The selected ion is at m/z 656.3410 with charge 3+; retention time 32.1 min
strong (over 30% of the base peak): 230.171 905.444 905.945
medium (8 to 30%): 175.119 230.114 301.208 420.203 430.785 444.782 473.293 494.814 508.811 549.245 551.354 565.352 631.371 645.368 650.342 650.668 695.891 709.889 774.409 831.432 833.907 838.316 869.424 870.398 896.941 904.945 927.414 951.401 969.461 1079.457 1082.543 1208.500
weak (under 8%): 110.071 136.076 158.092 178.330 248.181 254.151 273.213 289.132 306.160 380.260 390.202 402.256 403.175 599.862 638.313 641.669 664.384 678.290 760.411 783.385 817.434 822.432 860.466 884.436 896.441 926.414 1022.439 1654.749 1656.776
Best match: (+229.16)-ATK(+229.16)EGALC(+57.02)EENMR - very high
Calculated mass: 1966.0018 Da | Error: -0.3 ppm | Organism: Homo sapiens | Neutral mass: 1966.001 Da | Termini: one end was not made by the enzyme | Residues the ladder does not order: none
Fragment matches: 158.09 y(1)-NH3; 175.12 y(1); 230.17 tag ion; 273.21 a(1); 289.13 y(2)-NH3; 301.21 b(1); 306.16 y(2); 380.26 b(3)++; 402.26 b(2); 403.18 y(3)-NH3; 420.20 y(3); 444.78 b(4)++; 473.29 b(5)++; 508.81 b(6)++; 549.25 y(4); 565.35 b(7)++; 645.37 b(8)++; 650.34 parent-H2O+++; 650.67 parent-NH3+++; 678.29 y(5); 709.89 b(9)++; 774.41 b(10)++; 783.39 y(11)++; 822.43 b(11)-H2O++; 831.43 b(11)++; 833.91 y(12)++; 838.32 y(6); 951.40 y(7); 1022.44 y(8); 1079.46 y(9); 1208.50 y(10)

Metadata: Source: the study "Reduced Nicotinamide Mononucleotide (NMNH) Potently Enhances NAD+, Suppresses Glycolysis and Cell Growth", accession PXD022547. The sample under study is from Homo sapiens. The sample: material: cultured cells. Protein cleavage by trypsin. Fragmentation: HCD; instrument: Orbitrap Fusion Lumos.